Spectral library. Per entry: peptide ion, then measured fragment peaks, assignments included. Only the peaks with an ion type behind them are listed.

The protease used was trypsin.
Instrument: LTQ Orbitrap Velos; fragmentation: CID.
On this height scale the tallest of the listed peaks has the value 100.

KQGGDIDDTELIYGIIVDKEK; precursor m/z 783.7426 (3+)
404.2505: 17.61 y3
532.8026: 26.81 y9^2
586.7711: 17.25 b11^2
618.3467: 27.69 y5
643.3118: 11.14 b12^2
645.8891: 11.57 y11^2
714.3412: 26.64 b7
731.4294: 35.17 y6
741.0456: 11.03 y20^3
753.3542: 17.12 b14^2
844.5154: 12.23 y7
875.9522: 15.29 y15^2
901.5341: 66.28 y8
932.5031: 18.10 y16^2
1047.0326: 64.96 y19^2
1059.4547: 19.84 b10
1064.6000: 69.11 y9
1102.0602: 27.22 b20^2
1102.5562: 100.00 y20-NH3^2
1111.0623: 45.55 y20^2
1172.5446: 30.52 b11
1177.6836: 16.34 y10
1285.6296: 20.12 b12
Confidence in the match: very high